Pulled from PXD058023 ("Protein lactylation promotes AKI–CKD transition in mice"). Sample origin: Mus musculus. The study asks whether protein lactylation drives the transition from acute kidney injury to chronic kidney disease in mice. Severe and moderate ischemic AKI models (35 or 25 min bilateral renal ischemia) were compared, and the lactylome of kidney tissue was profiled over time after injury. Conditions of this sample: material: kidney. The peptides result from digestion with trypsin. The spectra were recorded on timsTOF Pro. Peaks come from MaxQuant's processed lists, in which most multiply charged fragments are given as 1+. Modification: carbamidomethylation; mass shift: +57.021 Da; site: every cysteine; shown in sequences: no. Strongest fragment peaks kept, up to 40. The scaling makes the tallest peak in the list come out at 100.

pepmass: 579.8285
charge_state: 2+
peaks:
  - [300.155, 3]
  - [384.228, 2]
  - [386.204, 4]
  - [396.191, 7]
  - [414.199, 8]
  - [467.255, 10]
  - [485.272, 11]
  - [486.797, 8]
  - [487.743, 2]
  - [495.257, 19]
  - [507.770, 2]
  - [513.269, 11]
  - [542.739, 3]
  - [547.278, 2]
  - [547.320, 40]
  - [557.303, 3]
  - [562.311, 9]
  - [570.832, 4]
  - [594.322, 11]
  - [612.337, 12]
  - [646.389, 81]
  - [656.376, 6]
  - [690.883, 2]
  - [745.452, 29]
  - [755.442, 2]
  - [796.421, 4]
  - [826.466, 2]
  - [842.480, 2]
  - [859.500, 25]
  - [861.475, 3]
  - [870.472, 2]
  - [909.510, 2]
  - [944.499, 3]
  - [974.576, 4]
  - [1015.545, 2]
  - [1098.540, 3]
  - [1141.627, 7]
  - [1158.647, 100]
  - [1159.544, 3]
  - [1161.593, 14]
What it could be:
1) EGLNVVK[hydroxyisobutyryl]TGR [0.90]
PTMs: hydroxyisobutyrylation on K7; Elemental formula: C49H87N15O17; Share of listed intensity explained: 81%; Backbone bonds with an ion: 6 of 9; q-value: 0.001; Neutral mass: 1157.642 Da
Fragment annotation:
b3 300.155
a4 386.204
b4-H2O 396.191
b4 414.199
a5 485.272
y8^2 486.797
b5-H2O 495.257
b5 513.269
y4 547.320
precursor-H2O^2 570.832
b6-H2O 594.322
b6 612.337
y5 646.389
y6 745.452
b7 826.466
y7-NH3 842.480
y7 859.500
b8-H2O 909.510
precursor 1158.647